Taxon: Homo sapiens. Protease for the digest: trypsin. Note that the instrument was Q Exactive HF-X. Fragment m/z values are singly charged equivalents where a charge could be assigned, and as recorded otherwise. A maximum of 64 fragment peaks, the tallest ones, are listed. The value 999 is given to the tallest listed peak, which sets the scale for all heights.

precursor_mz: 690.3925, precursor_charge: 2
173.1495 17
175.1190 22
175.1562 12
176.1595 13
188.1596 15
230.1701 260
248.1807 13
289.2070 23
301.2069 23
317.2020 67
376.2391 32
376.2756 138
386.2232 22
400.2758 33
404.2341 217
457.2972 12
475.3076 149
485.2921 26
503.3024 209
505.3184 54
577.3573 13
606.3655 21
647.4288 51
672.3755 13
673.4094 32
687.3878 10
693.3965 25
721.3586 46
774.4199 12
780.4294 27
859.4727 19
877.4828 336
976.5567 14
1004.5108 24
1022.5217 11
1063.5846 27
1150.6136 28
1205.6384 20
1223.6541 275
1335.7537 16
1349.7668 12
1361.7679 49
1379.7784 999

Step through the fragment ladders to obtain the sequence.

The uncharged mass of the precursor at m/z 690.3925 (2+) is 1378.770 Da.

From the C-terminus, the y series, with water plus one proton (19.018) as its origin:
y1 376.2756: +357.2578 = K(+229.16)
y2 505.3184: +129.0428 = E
y3 606.3655: +101.0471 = T
y4 693.3965: +87.0310 = S
y5 780.4294: +87.0329 = S
y6 877.4828: +97.0534 = P
y7 976.5567: +99.0739 = V
y8 1063.5846: +87.0279 = S
What is left from the last y ion to MH+: 316.19 = S with the terminal +229.16

b ladder, read from the N-terminal end, beginning with a proton (1.007):
b1 317.2020: +316.1947 = S with the terminal +229.16
b2 404.2341: +87.0321 = S
b3 503.3024: +99.0683 = V
b5 687.3878: +184.0854 = a gap, perhaps P + S
b6 774.4199: +87.0321 = S
b8 1004.5108: +230.0909 = a gap, perhaps E + T, or M + V
From: last b ion; to: whole peptide (MH+ - H2O); difference: 357.26 = K(+229.16)

The peptide (tmt)-SSVPSSTEK(tmt) is the match, with a theoretical mass of 1378.771 Da.

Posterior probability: 99%
What each peak is:
- 230.17: intact tag
- 289.21: a1
- 317.20: b1
- 376.24: a2
- 376.28: y1
- 386.22: b2-H2O
- 404.23: b2
- 475.31: a3
- 485.29: b3-H2O
- 503.30: b3
- 505.32: y2
- 606.37: y3
- 687.39: b5
- 693.40: y4
- 774.42: b6
- 780.43: y5
- 859.47: y6-H2O
- 877.48: y6
- 976.56: y7
- 1004.51: b8
- 1063.58: y8
- 1379.78: parent